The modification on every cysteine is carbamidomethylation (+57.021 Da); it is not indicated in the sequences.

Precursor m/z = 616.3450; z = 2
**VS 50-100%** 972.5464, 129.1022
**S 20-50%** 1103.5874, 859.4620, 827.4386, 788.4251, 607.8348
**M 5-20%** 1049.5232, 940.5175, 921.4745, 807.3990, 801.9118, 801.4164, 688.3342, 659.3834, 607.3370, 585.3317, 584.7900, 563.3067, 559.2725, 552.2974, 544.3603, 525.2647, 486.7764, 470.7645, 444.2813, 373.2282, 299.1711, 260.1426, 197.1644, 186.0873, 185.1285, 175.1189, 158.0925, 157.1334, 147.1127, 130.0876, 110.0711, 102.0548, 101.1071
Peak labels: 101.1071 = a1, 102.0548 = imm. E, 157.1334 = internal LA-CO, 158.0925 = y1-NH3, 175.1189 = y1, 185.1285 = internal LA, 260.1426 = b2, 373.2282 = b3, 486.7764 = y8 2+, 544.3603 = y4, 552.2974 = y9 2+, 607.3370 = parent-H2O 2+, 607.8348 = parent-NH3 2+, 659.3834 = y5, 688.3342 = b6, 788.4251 = y6, 801.4164 = b7, 859.4620 = y7, 972.5464 = y8, 1103.5874 = y9
Top candidate: KMLAEDLKQR
Match probability: 99%
PTMs: none | Elemental formula: C52H94N16O16S | Intensity explained: 57% | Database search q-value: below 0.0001 | Residues the ladder does not order: K8-Q9

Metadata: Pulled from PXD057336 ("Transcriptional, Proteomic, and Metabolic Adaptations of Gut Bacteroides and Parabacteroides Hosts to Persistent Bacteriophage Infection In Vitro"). Protease used: trypsin. Fragmentation: HCD; instrument: Orbitrap Exploris 480.